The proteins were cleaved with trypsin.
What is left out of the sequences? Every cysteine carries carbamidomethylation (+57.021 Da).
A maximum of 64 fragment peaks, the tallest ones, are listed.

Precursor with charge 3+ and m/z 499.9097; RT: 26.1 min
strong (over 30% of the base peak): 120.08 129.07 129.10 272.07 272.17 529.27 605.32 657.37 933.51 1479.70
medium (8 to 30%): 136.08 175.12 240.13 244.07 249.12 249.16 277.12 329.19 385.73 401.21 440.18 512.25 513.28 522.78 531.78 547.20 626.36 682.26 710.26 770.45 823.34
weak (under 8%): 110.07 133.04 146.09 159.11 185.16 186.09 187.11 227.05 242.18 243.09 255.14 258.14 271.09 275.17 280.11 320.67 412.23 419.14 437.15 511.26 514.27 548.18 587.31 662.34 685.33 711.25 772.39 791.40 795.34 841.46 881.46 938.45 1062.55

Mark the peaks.
175.12 -> y1+ +R, 272.17 -> y2+ +P, 401.21 -> y3+ +E, 529.27 -> y4+ +Q, 657.37 -> y5+ +K, 329.19 -> y5++, 770.45 -> y6+ +L, 385.73 -> y6++, 933.51 -> y7+ +Y, 1062.55 -> y8+ +E, 531.78 -> y8++, 605.32 -> y9++ +F, 685.33 -> y10++ +C, 255.14 -> y2-NH3+, 511.26 -> y4-H2O+, 512.25 -> y4-NH3+, 320.67 -> y5-NH3++, 522.78 -> y8-H2O++, 271.09 -> b2-H2O+, 272.07 -> b2-NH3+, 419.14 -> b3-NH3+, 547.20 -> b4-H2O+, 548.18 -> b4-NH3+, 710.26 -> b5-H2O+, 823.34 -> b6-H2O+, 242.18 -> int(LK), 249.12 -> int(FE-CO), 277.12 -> int(FE), 437.15 -> int(CFE), 440.18 -> int(FEY), 120.08 -> imm. F, 133.04 -> imm. C(cam), 136.08 -> imm. Y

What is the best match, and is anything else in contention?
QCFEYLKQEPR [almost certain]

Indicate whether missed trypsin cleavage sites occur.
The peptide has 1, after K7.

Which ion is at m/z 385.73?
m/z 385.73 is labelled y6++, which refers to the last 6 residues (LKQEPR), charge 2+.